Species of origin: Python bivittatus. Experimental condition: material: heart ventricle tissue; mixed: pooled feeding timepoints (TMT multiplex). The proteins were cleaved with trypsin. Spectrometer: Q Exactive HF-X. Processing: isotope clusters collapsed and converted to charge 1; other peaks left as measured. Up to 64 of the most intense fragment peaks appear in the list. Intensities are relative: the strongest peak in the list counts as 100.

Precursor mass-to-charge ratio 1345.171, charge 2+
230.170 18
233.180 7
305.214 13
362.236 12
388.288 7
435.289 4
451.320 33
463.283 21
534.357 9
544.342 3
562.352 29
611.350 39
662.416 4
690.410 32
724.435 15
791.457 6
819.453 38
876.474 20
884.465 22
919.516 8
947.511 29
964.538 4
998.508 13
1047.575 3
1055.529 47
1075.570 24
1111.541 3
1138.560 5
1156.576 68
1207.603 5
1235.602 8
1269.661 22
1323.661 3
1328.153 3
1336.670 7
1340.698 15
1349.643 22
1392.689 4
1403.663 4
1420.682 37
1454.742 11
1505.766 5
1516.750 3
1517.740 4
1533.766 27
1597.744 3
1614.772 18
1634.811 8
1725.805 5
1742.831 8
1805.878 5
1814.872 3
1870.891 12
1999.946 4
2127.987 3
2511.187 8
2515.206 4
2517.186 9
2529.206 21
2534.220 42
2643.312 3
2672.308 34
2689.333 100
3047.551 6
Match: (tmtpro)-GTVQEGAQC(cam)NAITGNC(cam)LC(cam)K(tmtpro)
Est. probability: 0.99
Modifications: a TMTpro tag on the N-terminus, carbamidomethylation on C9, carbamidomethylation on C16, carbamidomethylation on C18 and a TMTpro tag on K19
Elemental formula: C97[13C]14H187N29[15N]4O37S3
Cleavages seen: 18 of 18
Order not fixed by the main ion series: none
Labelled peaks: whole tag 305.214 | b1 362.236 | a2 435.289 | y1 451.320 | b2 463.283 | a3 534.357 | b3-H2O 544.342 | b3 562.352 | y2 611.350 | a4 662.416 | b4 690.410 | y3 724.435 | a5 791.457 | b5 819.453 | b6 876.474 | y4 884.465 | a7 919.516 | b7 947.511 | y5 998.508 | a8 1047.575 | y6 1055.529 | b8 1075.570 | y7-H2O 1138.560 | y7 1156.576 | a9 1207.603 | b9 1235.602 | y8 1269.661 | y9-NH3 1323.661 | parent-NH3²⁺ 1336.670 | y9 1340.698 | b10 1349.643 | a11 1392.689 | b11-NH3 1403.663 | b11 1420.682 | y10 1454.742 | a12 1505.766 | b12-NH3 1516.750 | b12-NH3 iso1 1517.740 | b12 1533.766 | y11-NH3 1597.744 | y11 1614.772 | b13 1634.811 | y12-NH3 1725.805 | y12 1742.831 | b15 1805.878 | y14 1870.891 | y15 1999.946 | y16 2127.987 | parent 2689.333